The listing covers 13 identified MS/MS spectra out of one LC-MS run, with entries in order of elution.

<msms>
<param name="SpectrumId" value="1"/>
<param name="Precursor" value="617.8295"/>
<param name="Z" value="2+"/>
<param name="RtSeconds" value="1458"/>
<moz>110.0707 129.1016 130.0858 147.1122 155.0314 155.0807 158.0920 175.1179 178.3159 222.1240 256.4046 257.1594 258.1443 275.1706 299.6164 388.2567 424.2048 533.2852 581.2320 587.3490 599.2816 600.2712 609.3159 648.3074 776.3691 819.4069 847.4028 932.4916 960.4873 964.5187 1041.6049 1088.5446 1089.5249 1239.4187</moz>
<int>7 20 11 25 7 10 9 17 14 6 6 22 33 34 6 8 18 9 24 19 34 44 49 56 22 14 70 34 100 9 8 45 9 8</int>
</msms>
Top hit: NRYVDQAIQK
Reliability: 99%
Not ruled out: nothing close
PTMs: none | Chemical formula: C53H87N17O17 | Mass error: -1.7 ppm | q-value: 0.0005 | From protein: GDA1/CD39 (Nucleoside phosphatase) family-domain containing protein (FGENESH: predicted gene_1.534, A0A0K3C765) | Location: 250-259 | Protein's organism: Rhodotorula toruloides
Annotation: 960.49 -> b8, 847.40 -> b7, 648.31 -> b5, 609.32 -> precursor-NH3²⁺, 1088.54 -> b9, 275.17 -> y2, 932.49 -> a8, 258.14 -> y2-NH3, 147.11 -> y1, 257.16 -> y2-H2O, 776.37 -> b6, 129.10 -> y1-H2O, 587.35 -> y5, 424.20 -> b7²⁺, 819.41 -> a7, 130.09 -> y1-NH3, 533.29 -> b4, 388.26 -> y3

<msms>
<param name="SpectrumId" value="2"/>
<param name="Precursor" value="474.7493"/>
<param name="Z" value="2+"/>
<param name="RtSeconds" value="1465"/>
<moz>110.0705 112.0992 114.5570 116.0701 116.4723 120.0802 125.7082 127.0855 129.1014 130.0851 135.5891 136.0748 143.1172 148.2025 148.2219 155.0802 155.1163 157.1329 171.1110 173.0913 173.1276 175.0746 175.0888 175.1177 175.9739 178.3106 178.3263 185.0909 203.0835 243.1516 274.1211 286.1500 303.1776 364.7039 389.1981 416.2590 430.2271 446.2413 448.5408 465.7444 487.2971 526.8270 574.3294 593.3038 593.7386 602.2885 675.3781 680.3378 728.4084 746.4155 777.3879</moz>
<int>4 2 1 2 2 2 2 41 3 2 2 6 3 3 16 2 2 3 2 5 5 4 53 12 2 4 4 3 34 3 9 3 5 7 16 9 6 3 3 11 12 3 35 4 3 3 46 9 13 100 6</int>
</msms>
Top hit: AMATSAIQR
Reliability: 99%
Not ruled out: nothing close
PTMs: none | Chemical formula: C38H69N13O13S | Mass error: -1.9 ppm | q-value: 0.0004
Annotation: 746.42 -> y7, 175.09 -> a2, 675.38 -> y6, 574.33 -> y5, 203.08 -> b2, 728.41 -> y7-H2O, 175.12 -> y1, 487.30 -> y4, 465.74 -> precursor-H2O²⁺, 416.26 -> y3, 274.12 -> b3, 364.70 -> y7-H2O²⁺, 430.23 -> y8-H2O²⁺, 173.09 -> internal-AT, 303.18 -> y2, 286.15 -> y2-NH3, 155.08 -> internal-AT-H2O

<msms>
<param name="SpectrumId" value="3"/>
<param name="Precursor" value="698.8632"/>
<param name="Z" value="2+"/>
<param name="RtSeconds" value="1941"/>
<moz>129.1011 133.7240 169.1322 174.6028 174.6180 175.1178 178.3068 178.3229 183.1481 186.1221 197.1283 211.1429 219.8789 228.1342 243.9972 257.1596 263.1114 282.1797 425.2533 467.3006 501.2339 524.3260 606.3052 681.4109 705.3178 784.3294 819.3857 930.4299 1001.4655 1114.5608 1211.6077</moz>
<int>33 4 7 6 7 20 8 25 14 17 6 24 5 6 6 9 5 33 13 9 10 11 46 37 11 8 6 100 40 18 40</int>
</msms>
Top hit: GKPLAPQGAEWDK
Reliability: 90%
Not ruled out: nothing close
PTMs: none | Chemical formula: C63H97N17O19 | Mass error: -2.0 ppm | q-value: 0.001
Annotation: 930.43 -> y8, 606.31 -> y11²⁺, 1211.61 -> y11, 1001.47 -> y9, 282.18 -> internal-PLA, 129.10 -> y1-H2O, 211.14 -> internal-PL, 1114.56 -> y10, 186.12 -> b2, 183.15 -> internal-PL-CO, 705.32 -> y6, 501.23 -> y9²⁺, 467.30 -> b5

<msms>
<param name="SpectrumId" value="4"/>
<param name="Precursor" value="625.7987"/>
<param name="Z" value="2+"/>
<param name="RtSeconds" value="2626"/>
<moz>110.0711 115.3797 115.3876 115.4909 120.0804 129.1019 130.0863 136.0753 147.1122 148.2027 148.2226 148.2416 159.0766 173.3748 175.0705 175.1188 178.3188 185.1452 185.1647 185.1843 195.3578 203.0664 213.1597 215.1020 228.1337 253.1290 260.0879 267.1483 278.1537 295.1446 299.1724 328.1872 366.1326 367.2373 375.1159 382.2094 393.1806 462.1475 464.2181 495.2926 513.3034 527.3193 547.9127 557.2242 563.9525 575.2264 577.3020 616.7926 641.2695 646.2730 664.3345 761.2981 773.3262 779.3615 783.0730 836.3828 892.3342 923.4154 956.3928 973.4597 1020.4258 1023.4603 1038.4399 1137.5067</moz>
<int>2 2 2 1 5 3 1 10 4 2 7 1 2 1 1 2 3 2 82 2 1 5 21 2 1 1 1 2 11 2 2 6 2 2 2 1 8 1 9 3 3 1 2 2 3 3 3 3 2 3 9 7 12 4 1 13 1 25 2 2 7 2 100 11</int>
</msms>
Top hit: LVDSGDSLADMK
Reliability: 99%
Not ruled out: nothing close
PTMs: none | Chemical formula: C51H87N13O21S | Mass error: -2.5 ppm | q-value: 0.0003
Annotation: 1038.44 -> y10, 185.16 -> a2, 923.42 -> y9, 213.16 -> b2, 836.38 -> y8, 1137.51 -> y11, 278.15 -> y2, 664.33 -> y6, 464.22 -> y4, 393.18 -> y3, 1020.43 -> y10-H2O, 328.19 -> b3, 203.07 -> internal-DS, 147.11 -> y1, 779.36 -> y7, 129.10 -> y1-H2O, 577.30 -> y5, 616.79 -> precursor-H2O²⁺, 215.10 -> internal-VD, 375.12 -> internal-DSGD, 260.09 -> internal-DSG, 175.07 -> internal-DS-CO, 130.09 -> y1-NH3

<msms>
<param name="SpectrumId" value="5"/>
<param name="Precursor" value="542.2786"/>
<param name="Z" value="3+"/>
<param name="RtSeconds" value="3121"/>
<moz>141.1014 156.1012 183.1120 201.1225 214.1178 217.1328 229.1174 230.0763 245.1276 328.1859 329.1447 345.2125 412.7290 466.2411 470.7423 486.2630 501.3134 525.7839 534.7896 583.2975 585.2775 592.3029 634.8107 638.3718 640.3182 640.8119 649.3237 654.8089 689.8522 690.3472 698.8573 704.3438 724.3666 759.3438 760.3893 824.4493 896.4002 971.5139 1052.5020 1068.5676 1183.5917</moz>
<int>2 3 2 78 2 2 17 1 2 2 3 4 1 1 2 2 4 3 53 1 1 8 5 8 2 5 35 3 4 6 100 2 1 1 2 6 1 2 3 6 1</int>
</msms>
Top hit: DIVNDPFWHRPTK
Reliability: 99%
Not ruled out: nothing close
PTMs: none | Chemical formula: C75H109N21O20 | Mass error: -1.1 ppm | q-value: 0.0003
Annotation: 698.86 -> y11²⁺, 201.12 -> a2, 534.79 -> y8²⁺, 649.32 -> y10²⁺, 229.12 -> b2, 592.30 -> y9²⁺, 638.37 -> y5, 1068.57 -> y8, 824.45 -> y6, 690.35 -> y11-NH3²⁺, 640.81 -> b10²⁺, 345.21 -> y3, 689.85 -> y11-H2O²⁺, 501.31 -> y4, 329.14 -> internal-VND, 525.78 -> y8-H2O²⁺, 971.51 -> y7, 328.19 -> b3, 217.13 -> internal-PF-CO, 214.12 -> internal-VN, 640.32 -> y10-H2O²⁺, 245.13 -> internal-PF, 486.26 -> y7²⁺, 412.73 -> y6²⁺, 1183.59 -> y9, 583.30 -> y9-H2O²⁺, 724.37 -> internal-PFWHR, 466.24 -> y11³⁺, 230.08 -> internal-ND

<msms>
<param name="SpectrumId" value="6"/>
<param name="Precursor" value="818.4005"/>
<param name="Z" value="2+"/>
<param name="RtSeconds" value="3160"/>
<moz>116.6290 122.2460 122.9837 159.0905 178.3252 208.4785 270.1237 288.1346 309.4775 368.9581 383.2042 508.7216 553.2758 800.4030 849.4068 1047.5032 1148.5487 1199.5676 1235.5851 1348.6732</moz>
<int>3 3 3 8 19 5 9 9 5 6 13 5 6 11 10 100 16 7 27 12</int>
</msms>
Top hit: WTLSTPTSVSGGSAER
Reliability: 90%
Not ruled out: nothing close
PTMs: none | Chemical formula: C69H110N20O26 | Mass error: -2.2 ppm | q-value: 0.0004
Annotation: 1047.50 -> y11, 1235.59 -> y13, 1148.55 -> y12, 383.20 -> b3-H2O, 1348.67 -> y14, 849.41 -> y9, 270.12 -> b2-H2O, 288.13 -> b2, 159.09 -> imm(W)

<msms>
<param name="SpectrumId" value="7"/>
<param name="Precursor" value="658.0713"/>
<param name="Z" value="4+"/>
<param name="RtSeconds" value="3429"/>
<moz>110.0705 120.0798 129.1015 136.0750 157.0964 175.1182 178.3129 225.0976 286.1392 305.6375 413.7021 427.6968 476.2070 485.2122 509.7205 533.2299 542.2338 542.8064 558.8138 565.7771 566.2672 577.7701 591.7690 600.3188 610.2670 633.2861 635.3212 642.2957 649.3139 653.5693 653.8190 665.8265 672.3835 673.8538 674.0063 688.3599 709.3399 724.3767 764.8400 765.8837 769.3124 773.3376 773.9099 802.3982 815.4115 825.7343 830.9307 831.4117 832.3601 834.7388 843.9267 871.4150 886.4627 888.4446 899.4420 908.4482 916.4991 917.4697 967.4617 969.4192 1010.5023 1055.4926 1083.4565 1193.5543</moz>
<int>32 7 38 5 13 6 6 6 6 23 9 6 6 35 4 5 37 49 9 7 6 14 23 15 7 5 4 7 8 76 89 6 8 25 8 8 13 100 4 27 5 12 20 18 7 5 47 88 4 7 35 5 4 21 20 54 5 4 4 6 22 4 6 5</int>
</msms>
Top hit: HSNRDPFDNVTFDAQGRPVVAMR
Reliability: 99%
Not ruled out: nothing close
PTMs: none | Chemical formula: C112H173N37O35S | Mass error: -2.1 ppm | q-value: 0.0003 | From protein: MIT domain-containing protein (FGENESH: predicted gene_4.7, A0A0K3CCV5) | Location: 107-129 | Protein's organism: Rhodotorula toruloides
Annotation: 724.38 -> y13²⁺, 653.82 -> precursor-NH3⁴⁺, 831.41 -> y22³⁺, 653.57 -> precursor-H2O⁴⁺, 542.81 -> y10²⁺, 830.93 -> y15²⁺, 542.23 -> b9²⁺, 485.21 -> b8²⁺, 110.07 -> imm(H), 673.85 -> y12²⁺, 305.64 -> b5²⁺, 591.77 -> b10²⁺, 1010.50 -> y18²⁺, 888.44 -> y16²⁺, 773.91 -> y14²⁺, 802.40 -> y21³⁺, 600.32 -> y11²⁺, 773.34 -> b13²⁺, 674.01 -> y18³⁺, 672.38 -> y6, 642.30 -> b11²⁺, 610.27 -> b5, 120.08 -> imm(F), 427.70 -> b7²⁺, 1083.46 -> b9, 476.21 -> b8-H2O²⁺, 969.42 -> b8, 175.12 -> y1, 225.10 -> b2, 533.23 -> b9-H2O²⁺, 633.29 -> b11-H2O²⁺

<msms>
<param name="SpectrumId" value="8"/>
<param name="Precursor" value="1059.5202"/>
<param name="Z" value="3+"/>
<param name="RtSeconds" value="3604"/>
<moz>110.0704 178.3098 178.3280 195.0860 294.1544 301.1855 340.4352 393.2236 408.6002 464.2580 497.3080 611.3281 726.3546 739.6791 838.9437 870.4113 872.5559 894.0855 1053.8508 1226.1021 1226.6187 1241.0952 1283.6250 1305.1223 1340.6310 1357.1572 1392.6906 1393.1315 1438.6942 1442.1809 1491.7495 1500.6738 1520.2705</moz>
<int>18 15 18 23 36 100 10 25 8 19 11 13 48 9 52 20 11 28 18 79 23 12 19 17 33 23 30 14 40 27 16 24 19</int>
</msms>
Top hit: HGVVAFDPTGEQFDPNRHEALYQAPVPGK
Reliability: 90%
Not ruled out: nothing close
PTMs: none | Chemical formula: C143H210N40O43 | Mass error: -2.8 ppm | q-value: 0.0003
Annotation: 301.19 -> y3, 1226.10 -> y22²⁺, 838.94 -> y15²⁺, 726.35 -> b7, 1438.69 -> b26²⁺, 294.15 -> b3, 1340.63 -> b24²⁺, 1392.69 -> y25²⁺, 1442.18 -> y26²⁺, 393.22 -> b4, 1500.67 -> b14, 195.09 -> b2, 1357.16 -> y24²⁺, 1520.27 -> y28²⁺, 1283.63 -> y23²⁺, 464.26 -> b5, 110.07 -> imm(H), 1053.85 -> precursor-NH3³⁺, 1305.12 -> b23²⁺, 1491.75 -> y27²⁺, 611.33 -> b6, 1241.10 -> b22²⁺, 497.31 -> y5

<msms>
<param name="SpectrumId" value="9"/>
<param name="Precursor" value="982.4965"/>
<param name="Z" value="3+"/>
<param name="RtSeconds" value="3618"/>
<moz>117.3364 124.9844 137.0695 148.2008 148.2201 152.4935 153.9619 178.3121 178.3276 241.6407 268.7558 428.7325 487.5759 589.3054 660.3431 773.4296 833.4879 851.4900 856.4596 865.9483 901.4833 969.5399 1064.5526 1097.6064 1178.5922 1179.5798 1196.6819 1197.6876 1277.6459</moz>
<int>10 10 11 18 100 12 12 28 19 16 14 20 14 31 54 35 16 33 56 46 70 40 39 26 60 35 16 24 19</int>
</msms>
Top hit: RTAAGNTLALQVDADGNVNYGAIATQGQR
Reliability: 90%
Not ruled out: nothing close
PTMs: none | Chemical formula: C122H201N41O44 | Mass error: -2.5 ppm | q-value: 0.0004
Annotation: 901.48 -> y9, 1178.59 -> y11, 856.46 -> b9, 660.34 -> y6, 969.54 -> b10, 1064.55 -> y10, 1179.58 -> y23-NH3²⁺, 773.43 -> y7, 589.31 -> y5, 1097.61 -> b11, 1197.69 -> b12 M+1, 428.73 -> b9²⁺, 1277.65 -> y12, 1196.68 -> b12

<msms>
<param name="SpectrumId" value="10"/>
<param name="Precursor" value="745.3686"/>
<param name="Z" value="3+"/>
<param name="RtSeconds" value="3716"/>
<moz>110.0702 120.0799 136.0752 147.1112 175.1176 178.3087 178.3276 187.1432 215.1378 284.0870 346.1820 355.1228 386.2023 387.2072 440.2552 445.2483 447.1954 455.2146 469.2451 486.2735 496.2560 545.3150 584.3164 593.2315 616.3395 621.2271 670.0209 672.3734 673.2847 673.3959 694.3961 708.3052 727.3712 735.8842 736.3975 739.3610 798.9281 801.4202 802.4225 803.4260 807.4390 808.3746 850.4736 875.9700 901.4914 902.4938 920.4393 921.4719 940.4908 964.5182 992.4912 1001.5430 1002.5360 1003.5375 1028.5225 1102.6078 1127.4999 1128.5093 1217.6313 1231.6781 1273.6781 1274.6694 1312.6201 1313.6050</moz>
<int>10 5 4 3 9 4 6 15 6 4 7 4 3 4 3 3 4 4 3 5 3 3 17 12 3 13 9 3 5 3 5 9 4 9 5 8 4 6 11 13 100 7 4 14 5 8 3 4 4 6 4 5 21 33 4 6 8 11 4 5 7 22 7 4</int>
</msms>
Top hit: [-17.0265]-QDGAEHPERPAVNGGITSIFR
Reliability: 90%
Not ruled out: nothing close
PTMs: cyclisation to pyroglutamate on the N-terminus | Chemical formula: C96H148N30O32 | Mass error: -1.6 ppm | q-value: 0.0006 | From protein: Proteophosphoglycan ppg4 (FGENESH: predicted gene_9.214, A0A0K3CK07) | Location: 283-303 | Protein's organism: Rhodotorula toruloides
Annotation: 807.44 -> y15²⁺, 875.97 -> y16²⁺, 621.23 -> b6, 593.23 -> a6, 110.07 -> imm(H), 175.12 -> y1, 739.36 -> precursor-H2O³⁺, 964.52 -> y9, 694.40 -> y13²⁺, 1231.68 -> y12, 120.08 -> imm(F), 940.49 -> y17²⁺, 284.09 -> b3, 850.47 -> y8, 355.12 -> b4, 798.93 -> y15-NH3²⁺, 616.34 -> y12²⁺

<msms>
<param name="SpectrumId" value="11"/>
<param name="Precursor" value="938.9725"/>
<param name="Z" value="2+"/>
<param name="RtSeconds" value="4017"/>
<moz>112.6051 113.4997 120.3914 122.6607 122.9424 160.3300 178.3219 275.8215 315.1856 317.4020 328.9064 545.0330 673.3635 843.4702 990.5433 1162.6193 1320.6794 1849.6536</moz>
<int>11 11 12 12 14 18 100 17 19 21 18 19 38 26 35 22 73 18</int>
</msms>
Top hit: AGDEALGTTAFGLPSSAGVR
Reliability: 90%
Not ruled out: nothing close
PTMs: none | Chemical formula: C80H129N23O29 | Mass error: -1.2 ppm | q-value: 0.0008
Annotation: 1320.68 -> y14, 673.36 -> y7, 990.54 -> y10, 843.47 -> y9, 1162.62 -> y12

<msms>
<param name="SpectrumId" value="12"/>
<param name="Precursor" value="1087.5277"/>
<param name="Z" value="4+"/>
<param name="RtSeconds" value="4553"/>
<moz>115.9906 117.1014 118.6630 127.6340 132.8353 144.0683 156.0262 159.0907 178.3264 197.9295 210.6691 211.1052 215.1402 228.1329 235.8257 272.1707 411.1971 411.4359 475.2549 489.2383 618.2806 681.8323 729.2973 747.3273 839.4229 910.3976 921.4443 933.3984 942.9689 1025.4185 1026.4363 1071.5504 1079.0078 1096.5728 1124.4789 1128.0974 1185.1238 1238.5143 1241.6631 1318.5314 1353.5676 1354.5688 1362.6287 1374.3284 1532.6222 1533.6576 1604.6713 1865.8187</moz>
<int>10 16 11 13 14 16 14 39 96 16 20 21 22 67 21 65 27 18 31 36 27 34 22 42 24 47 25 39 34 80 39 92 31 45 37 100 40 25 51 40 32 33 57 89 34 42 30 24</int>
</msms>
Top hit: VQPPPPSHVGDLVPADTPHAVSVALPTWQDNVDYEEGEQR
Reliability: 90%
Not ruled out: nothing close
PTMs: none | Chemical formula: C192H288N52O64 | Mass error: -1.4 ppm | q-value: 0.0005
Annotation: 1025.42 -> y8, 228.13 -> b2, 1362.63 -> y24-NH3²⁺, 1241.66 -> b25²⁺, 910.40 -> y7, 747.33 -> y6, 1185.12 -> b24²⁺, 159.09 -> imm(W), 933.40 -> y15²⁺, 1124.48 -> y9, 489.24 -> y4, 1354.57 -> y11 M+1, 1353.57 -> y11, 618.28 -> y5, 1238.51 -> y10, 1865.82 -> y15, 211.11 -> b2-NH3

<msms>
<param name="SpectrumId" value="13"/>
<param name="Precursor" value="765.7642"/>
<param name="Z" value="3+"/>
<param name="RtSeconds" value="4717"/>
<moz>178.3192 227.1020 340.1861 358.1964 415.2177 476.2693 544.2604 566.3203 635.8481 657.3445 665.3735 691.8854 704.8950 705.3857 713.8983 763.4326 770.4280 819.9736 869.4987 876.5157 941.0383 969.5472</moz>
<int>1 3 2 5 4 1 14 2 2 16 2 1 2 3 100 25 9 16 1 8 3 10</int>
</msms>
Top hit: [+42.0106]-TTLGELLVPPTPPAHSLRPTR
Reliability: 90%
Not ruled out: nothing close
PTMs: acetylation on the N-terminus | Chemical formula: C103H171N29O30 | Mass error: -1.7 ppm | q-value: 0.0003 | From protein: Serine/threonine-protein phosphatase 2A activator (FGENESH: predicted gene_1.771, A0A0K3C8W0) | Location: 2-22 | Protein's organism: Rhodotorula toruloides
Annotation: 713.90 -> y13²⁺, 763.43 -> y14²⁺, 819.97 -> y15²⁺, 657.34 -> b6, 544.26 -> b5, 969.55 -> y18²⁺, 770.43 -> b7, 876.52 -> y16²⁺, 358.20 -> b3, 415.22 -> b4, 941.04 -> y17²⁺, 705.39 -> y13-NH3²⁺, 227.10 -> b2-H2O, 665.37 -> y12²⁺, 566.32 -> y10²⁺, 340.19 -> b3-H2O, 704.90 -> y13-H2O²⁺, 869.50 -> b8

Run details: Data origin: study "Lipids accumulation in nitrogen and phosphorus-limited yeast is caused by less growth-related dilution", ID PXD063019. The study's record names Yarrowia lipolytica and Rhodotorula toruloides. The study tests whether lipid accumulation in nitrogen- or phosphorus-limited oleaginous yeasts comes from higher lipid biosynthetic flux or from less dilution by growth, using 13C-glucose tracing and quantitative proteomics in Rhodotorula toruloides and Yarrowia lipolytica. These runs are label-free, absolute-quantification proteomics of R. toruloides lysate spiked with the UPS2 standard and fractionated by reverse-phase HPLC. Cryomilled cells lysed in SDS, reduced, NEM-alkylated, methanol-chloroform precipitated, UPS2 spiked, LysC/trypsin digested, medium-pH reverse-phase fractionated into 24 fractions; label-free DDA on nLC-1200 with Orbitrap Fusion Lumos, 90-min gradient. Experimental condition: strain: IFO0880; material: cells; method: label-free data-dependent acquisition, Orbitrap Fusion Lumos. Enzymatic digestion was performed using trypsin. Ions fragmented via HCD.